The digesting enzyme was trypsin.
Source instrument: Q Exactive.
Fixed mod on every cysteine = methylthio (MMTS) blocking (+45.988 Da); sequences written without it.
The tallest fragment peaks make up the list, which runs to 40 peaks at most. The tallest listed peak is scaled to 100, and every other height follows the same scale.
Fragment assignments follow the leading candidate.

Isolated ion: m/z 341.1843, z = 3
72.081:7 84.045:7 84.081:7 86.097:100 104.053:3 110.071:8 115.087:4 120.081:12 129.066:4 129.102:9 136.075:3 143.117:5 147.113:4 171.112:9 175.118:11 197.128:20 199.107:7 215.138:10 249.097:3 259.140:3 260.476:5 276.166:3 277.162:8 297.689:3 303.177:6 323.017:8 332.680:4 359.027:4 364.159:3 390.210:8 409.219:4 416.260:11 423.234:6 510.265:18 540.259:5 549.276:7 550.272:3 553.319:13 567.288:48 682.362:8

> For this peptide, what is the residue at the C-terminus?
Arginine, written R.

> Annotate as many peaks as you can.
imm E-H2O (84.045); imm L/I (86.097); imm H (110.071); y1+ (175.118); a2+ (215.138); y6+++ (260.476); y4++ (277.162); y2+ (303.177); y5-H2O++ (332.680); PEH internal (364.159); y6++ (390.210); y3+ (416.260); y4+ (553.319); y5+ (682.362)

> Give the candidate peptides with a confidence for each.
ELPEHLQR (very high, 99%)